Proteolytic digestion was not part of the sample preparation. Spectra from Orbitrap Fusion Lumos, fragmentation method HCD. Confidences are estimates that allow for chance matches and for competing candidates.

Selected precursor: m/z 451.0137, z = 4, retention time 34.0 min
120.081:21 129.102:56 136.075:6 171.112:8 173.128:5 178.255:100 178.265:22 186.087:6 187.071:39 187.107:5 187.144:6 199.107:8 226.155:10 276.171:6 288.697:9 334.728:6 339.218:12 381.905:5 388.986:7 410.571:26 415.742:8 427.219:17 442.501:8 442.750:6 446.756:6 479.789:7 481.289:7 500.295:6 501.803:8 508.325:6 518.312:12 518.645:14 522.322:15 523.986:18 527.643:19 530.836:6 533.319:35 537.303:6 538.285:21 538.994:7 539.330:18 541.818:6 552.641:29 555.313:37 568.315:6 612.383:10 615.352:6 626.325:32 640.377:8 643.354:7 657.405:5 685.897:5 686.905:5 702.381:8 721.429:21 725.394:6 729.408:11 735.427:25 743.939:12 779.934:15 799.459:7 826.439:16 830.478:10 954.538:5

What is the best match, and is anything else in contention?
KPTLDFKKTVSRPVQG (0.99)

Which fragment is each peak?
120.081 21 imm F
129.102 56 none
136.075 6 none
171.112 8 none
173.128 5 none
178.255 100 none
178.265 22 none
186.087 6 y2-H2O
187.071 39 y2-NH3
187.107 5 none
187.144 6 none
199.107 8 none
226.155 10 b2
276.171 6 none
288.697 9 none
334.728 6 none
339.218 12 none
381.905 5 none
388.986 7 none
410.571 26 none
415.742 8 b7^2
427.219 17 internal PTLD
442.501 8 none
442.750 6 none
446.756 6 p-NH3^4
479.789 7 b8^2
481.289 7 internal RPVQ
500.295 6 b13^3
501.803 8 none
508.325 6 none
518.312 12 none
518.645 14 none
522.322 15 none
523.986 18 none
527.643 19 none
530.836 6 none
533.319 35 b14^3
537.303 6 b5-H2O
538.285 21 b5-NH3
538.994 7 none
539.330 18 none
541.818 6 y10-NH3^2
552.641 29 none
555.313 37 b5
568.315 6 none
612.383 10 none
615.352 6 y11-NH3^2
626.325 32 y6-NH3
640.377 8 none
643.354 7 y6
657.405 5 none
685.897 5 none
686.905 5 none
702.381 8 b6
721.429 21 none
725.394 6 y7-NH3
729.408 11 y13-NH3^2
735.427 25 none
743.939 12 none
779.934 15 y14-NH3^2
799.459 7 none
826.439 16 y8-NH3
830.478 10 b7
954.538 5 y9-NH3

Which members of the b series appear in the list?
b2, b5, b6, b7, b8, b13 and b14.

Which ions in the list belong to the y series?
y6.